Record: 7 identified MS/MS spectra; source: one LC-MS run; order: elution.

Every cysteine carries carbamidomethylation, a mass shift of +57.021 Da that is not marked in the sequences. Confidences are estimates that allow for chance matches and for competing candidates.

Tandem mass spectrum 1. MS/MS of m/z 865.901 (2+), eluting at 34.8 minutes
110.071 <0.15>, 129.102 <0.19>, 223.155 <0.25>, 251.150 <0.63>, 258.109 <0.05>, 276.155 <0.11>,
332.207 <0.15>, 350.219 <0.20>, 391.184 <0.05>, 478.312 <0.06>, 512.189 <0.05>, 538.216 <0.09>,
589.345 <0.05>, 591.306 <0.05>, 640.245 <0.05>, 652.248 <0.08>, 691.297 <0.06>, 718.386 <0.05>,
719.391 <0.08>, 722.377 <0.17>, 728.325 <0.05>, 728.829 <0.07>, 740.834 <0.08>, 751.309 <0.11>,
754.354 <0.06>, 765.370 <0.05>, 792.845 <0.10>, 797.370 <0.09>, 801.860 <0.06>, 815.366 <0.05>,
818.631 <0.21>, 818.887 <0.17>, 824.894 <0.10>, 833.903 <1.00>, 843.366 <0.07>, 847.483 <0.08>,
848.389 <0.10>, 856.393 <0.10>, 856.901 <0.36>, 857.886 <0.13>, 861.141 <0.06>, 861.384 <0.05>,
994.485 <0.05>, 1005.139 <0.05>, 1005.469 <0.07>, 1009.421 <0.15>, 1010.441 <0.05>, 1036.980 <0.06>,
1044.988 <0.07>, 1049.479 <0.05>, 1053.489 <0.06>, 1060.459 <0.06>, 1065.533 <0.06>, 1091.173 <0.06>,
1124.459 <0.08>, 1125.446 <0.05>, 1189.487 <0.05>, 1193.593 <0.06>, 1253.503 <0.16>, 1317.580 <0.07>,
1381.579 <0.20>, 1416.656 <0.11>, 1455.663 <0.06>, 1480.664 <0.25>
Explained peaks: [(276.16, "y2"), (391.18, "y3"), (538.22, "y4"), (1009.42, "y9"), (1124.46, "y10"), (1253.50, "y11"), (1381.58, "y12"), (691.30, "y12^2"), (1480.66, "y13"), (740.83, "y13^2"), (797.37, "y14^2"), (251.15, "b2"), (350.22, "b3"), (478.31, "b4"), (722.38, "b6"), (994.49, "b9"), (1065.53, "b10"), (1193.59, "b11"), (1455.66, "b13"), (728.33, "b13^2"), (792.85, "b14^2"), (129.10, "y1-18"), (1060.46, "y10-64"), (1189.49, "y11-64"), (1416.66, "y13-64"), (765.37, "y14-64^2"), (332.21, "b3-18"), (589.35, "b5-18"), (223.16, "a2"), (833.90, "precursor-64^2"), (856.90, "precursor-18^2"), (110.07, "imm H"), (728.83, "b13^2 isotope")]
Putative IDs: {"HLVKEDGSQAQM[Oxidation]DEK": "99%"}
Bond coverage: 12 of 14

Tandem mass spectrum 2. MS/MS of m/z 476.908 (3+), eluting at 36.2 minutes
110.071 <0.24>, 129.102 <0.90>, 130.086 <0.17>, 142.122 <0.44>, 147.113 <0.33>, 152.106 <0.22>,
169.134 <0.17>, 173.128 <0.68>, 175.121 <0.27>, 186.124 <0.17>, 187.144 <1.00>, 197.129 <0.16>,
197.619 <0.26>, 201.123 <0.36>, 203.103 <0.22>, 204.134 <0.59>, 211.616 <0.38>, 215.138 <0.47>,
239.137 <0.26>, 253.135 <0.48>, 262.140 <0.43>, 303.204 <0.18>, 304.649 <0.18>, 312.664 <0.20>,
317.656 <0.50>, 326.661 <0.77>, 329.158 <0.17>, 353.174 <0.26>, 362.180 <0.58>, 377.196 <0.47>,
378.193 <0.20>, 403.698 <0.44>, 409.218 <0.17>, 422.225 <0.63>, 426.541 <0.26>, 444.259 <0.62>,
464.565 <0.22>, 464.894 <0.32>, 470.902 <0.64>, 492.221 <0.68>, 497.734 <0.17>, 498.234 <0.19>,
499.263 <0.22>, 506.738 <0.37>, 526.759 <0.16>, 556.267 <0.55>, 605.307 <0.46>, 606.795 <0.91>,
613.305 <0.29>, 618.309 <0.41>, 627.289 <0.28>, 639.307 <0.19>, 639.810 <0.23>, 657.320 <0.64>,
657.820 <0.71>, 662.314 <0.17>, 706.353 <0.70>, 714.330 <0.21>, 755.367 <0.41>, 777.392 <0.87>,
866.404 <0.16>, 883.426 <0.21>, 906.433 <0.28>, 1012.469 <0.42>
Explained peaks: [(175.12, "y1"), (377.20, "y3"), (492.22, "y4"), (605.31, "y5"), (706.35, "y6"), (777.39, "y7"), (906.43, "y8"), (422.23, "b4"), (211.62, "b4^2"), (262.14, "b5^2"), (326.66, "b6^2"), (362.18, "b7^2"), (526.76, "b10^2"), (203.10, "b4-17^2"), (253.14, "b5-18^2"), (317.66, "b6-18^2"), (353.17, "b7-18^2"), (403.70, "b8-18^2"), (470.90, "precursor-18^3"), (110.07, "imm H")]
Putative IDs: {"RAGHTEATIDMAR": "90%"}
Bond coverage: 8 of 12
Likely co-fragmented peptide: LTTVEQHGEEVGK/3 at m/z 476.24, with y1 147.11, y2 204.13, b2 215.14, y3 303.20, y6 618.31, y7 755.37, y8 883.43, y9 1012.47

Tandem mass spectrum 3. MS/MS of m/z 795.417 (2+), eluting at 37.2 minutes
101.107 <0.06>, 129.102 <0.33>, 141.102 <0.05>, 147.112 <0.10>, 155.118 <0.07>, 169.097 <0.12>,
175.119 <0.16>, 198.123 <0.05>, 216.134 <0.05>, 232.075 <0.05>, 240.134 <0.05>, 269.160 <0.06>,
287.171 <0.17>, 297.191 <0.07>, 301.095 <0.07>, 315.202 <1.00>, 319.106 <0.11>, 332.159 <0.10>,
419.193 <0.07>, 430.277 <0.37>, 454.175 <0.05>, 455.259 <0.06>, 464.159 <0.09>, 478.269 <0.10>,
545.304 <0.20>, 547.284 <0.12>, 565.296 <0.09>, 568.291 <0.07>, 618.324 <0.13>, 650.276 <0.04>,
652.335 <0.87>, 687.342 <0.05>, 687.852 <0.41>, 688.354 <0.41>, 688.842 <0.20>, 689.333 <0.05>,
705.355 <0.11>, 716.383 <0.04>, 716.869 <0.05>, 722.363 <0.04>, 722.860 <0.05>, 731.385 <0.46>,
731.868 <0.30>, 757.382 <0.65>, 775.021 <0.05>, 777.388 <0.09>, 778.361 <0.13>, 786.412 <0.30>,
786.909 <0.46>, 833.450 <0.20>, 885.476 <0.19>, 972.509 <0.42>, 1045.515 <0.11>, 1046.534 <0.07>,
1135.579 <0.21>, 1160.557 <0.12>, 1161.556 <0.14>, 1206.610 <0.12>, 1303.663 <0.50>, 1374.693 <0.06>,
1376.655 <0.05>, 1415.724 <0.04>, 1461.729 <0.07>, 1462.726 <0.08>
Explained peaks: [(175.12, "y1"), (430.28, "y4"), (545.30, "y5"), (757.38, "y7"), (885.48, "y8"), (972.51, "y9"), (1135.58, "y10"), (568.29, "y10^2"), (1206.61, "y11"), (1303.66, "y12"), (652.34, "y12^2"), (1374.69, "y13"), (687.85, "y13^2"), (1461.73, "y14"), (216.13, "b2"), (287.17, "b3"), (455.26, "b5"), (618.32, "b6"), (705.36, "b7"), (833.45, "b8"), (1160.56, "b11"), (1415.72, "b14"), (722.36, "y14-18^2"), (722.86, "y14-17^2"), (198.12, "b2-18"), (269.16, "b3-18"), (687.34, "b7-18"), (101.11, "a1"), (786.41, "precursor-18^2"), (786.91, "precursor-17^2"), (141.10, "internal-AP-28"), (169.10, "internal-AP"), (240.13, "internal-APA"), (332.16, "internal-PAY"), (419.19, "internal-PAYS"), (547.28, "internal-PAYSK"), (688.35, "y13^2 isotope"), (1161.56, "b11 isotope"), (1462.73, "y14 isotope")]
Putative IDs: {"KSAPAYSKPDDAALR": "99%"}
Bond coverage: 11 of 14
Protein match: Multifunctional fusion protein (msrB, A0A4Q5HC66)
Species: Bacteroides intestinalis

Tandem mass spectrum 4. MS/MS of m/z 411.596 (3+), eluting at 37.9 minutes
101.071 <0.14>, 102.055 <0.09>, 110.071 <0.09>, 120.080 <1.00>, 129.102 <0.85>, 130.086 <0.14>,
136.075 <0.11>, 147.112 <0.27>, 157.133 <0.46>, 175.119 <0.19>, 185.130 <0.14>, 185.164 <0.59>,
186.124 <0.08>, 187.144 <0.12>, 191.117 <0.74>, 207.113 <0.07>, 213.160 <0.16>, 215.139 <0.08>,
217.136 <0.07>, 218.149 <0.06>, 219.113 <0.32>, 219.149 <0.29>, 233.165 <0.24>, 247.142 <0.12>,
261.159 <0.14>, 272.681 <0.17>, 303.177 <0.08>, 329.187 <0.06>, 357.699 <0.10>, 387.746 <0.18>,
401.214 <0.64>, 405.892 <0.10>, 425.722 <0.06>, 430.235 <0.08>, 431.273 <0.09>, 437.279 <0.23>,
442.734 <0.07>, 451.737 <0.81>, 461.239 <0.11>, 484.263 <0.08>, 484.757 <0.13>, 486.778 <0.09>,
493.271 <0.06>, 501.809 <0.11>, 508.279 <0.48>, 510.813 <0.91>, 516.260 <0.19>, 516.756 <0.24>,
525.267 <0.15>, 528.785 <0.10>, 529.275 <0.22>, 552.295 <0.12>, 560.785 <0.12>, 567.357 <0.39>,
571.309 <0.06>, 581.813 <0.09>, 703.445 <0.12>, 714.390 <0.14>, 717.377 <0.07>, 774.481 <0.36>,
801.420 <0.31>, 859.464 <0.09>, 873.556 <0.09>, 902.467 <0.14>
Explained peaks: [(147.11, "y1"), (218.15, "y2"), (703.45, "y6"), (774.48, "y7"), (387.75, "y7^2"), (873.56, "y8"), (437.28, "y8^2"), (510.81, "y9^2"), (567.36, "y10^2"), (213.16, "b2"), (129.10, "y1-18"), (130.09, "y1-17"), (501.81, "y9-18^2"), (185.16, "a2"), (101.07, "imm Q"), (120.08, "imm F")]
Putative IDs: {"VLFVATKKQAK": "99%"}
Bond coverage: 7 of 10

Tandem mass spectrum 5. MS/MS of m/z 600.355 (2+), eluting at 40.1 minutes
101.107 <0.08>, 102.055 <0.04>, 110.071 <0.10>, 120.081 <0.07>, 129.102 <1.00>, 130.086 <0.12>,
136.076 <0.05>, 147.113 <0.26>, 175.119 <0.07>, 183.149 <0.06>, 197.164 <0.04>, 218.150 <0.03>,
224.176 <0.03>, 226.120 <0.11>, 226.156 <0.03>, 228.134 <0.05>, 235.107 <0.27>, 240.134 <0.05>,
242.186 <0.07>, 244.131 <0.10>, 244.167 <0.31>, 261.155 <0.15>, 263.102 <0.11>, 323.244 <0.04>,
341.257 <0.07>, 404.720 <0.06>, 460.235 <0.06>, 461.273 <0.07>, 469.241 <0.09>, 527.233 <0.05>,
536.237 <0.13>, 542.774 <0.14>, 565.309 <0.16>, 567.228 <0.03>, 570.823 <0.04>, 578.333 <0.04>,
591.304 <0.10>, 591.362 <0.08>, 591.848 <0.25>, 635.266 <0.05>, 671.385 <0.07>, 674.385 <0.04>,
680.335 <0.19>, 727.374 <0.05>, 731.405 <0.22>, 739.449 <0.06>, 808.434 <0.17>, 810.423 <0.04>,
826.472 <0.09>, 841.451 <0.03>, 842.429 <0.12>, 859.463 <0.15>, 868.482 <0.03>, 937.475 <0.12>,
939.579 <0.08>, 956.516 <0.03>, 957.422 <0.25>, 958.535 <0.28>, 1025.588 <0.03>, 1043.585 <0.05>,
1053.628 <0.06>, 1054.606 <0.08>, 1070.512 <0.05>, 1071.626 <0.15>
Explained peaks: [(147.11, "y1"), (261.16, "y2"), (461.27, "y4"), (674.39, "y7"), (731.41, "y8"), (859.46, "y9"), (958.54, "y10"), (1071.63, "y11"), (242.19, "b2"), (341.26, "b3"), (739.45, "b8"), (826.47, "b9"), (939.58, "b10"), (129.10, "y1-18"), (130.09, "y1-17"), (244.13, "y2-17"), (841.45, "y9-18"), (842.43, "y9-17"), (1054.61, "y11-17"), (224.18, "b2-18"), (323.24, "b3-18"), (101.11, "a1"), (591.36, "precursor-18^2"), (591.85, "precursor-17^2")]
Putative IDs: {"KLVQGGGVSLNK": "90%"}
Bond coverage: 9 of 11
Likely co-fragmented peptide: DFEKDFRDK/2 at m/z 600.29, with b2 263.10, y4 565.31, b5 635.27, y5 680.34, y6 808.43, y7 937.48

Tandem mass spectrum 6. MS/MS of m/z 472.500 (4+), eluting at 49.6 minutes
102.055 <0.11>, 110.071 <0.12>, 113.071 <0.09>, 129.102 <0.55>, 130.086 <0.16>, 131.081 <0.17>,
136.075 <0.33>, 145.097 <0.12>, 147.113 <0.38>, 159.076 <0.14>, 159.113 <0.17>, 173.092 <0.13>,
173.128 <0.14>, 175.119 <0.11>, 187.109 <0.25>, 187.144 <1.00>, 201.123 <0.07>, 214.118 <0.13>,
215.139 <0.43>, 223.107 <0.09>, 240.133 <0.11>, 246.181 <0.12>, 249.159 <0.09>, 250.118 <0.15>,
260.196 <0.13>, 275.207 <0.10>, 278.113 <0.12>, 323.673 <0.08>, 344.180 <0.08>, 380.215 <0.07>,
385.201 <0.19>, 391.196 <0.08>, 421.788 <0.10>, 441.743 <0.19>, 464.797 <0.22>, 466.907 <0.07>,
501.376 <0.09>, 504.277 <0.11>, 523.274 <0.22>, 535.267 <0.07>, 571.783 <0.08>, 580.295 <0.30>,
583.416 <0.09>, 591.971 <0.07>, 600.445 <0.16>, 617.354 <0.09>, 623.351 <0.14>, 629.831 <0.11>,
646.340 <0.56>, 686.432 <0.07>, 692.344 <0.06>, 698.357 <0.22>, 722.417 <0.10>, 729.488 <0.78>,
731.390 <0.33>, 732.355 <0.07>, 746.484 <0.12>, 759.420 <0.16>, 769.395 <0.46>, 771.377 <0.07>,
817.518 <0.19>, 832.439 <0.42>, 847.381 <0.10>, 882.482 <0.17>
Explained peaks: [(147.11, "y1"), (623.35, "y5"), (722.42, "y6"), (535.27, "y14^3"), (591.97, "y16^3"), (129.10, "y1-18"), (130.09, "y1-17"), (201.12, "y2-17"), (769.40, "b14-18^2"), (102.06, "imm E"), (110.07, "imm H"), (136.08, "imm Y")]
Putative IDs: {"LGIHGSPTCELVYKNAK": "90%"}
Bond coverage: 5 of 16
Likely co-fragmented peptide: TLEVLIKK/2 at m/z 472.31, with b2 215.14, y2 275.21, b3 344.18, y4 501.38, y5 600.45, y6 729.49

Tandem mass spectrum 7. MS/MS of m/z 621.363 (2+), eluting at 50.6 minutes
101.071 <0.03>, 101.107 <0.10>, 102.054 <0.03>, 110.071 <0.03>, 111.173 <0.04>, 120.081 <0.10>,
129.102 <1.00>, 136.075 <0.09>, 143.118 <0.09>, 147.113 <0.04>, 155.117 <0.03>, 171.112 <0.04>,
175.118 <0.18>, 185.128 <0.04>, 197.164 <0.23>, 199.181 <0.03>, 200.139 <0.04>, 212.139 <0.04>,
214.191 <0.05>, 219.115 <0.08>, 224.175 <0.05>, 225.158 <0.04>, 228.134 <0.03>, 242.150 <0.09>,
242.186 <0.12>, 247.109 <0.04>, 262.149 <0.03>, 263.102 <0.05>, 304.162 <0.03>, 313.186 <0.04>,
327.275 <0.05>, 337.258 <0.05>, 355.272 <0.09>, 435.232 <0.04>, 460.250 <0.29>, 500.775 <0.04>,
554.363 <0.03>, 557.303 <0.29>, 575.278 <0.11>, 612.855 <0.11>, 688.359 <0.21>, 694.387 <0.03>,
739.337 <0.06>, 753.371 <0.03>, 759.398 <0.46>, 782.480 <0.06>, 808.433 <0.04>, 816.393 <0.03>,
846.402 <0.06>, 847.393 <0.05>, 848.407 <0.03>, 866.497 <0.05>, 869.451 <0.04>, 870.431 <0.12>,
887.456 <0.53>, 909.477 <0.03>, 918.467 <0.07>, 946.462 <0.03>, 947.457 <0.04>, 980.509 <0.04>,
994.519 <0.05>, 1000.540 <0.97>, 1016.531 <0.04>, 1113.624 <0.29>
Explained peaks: [(175.12, "y1"), (304.16, "y2"), (460.25, "y4"), (575.28, "y5"), (688.36, "y6"), (759.40, "y7"), (887.46, "y8"), (1000.54, "y9"), (500.78, "y9^2"), (1113.62, "y10"), (242.19, "b2"), (355.27, "b3"), (554.36, "b5"), (782.48, "b7"), (869.45, "y8-18"), (870.43, "y8-17"), (224.18, "b2-18"), (225.16, "b2-17"), (337.26, "b3-18"), (101.11, "a1"), (214.19, "a2"), (327.28, "a3"), (612.86, "precursor-17^2"), (185.13, "internal-AL"), (242.15, "internal-IQ"), (313.19, "internal-IQA"), (101.07, "imm Q"), (102.05, "imm E")]
Putative IDs: {"KIIQALDGVER": "99%"}
Bond coverage: 9 of 10

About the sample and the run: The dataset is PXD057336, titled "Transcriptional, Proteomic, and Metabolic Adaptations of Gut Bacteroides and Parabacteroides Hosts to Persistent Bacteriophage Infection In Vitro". For digestion, trypsin was used. The instrument in this experiment was Orbitrap Exploris 480; ions were fragmented by HCD.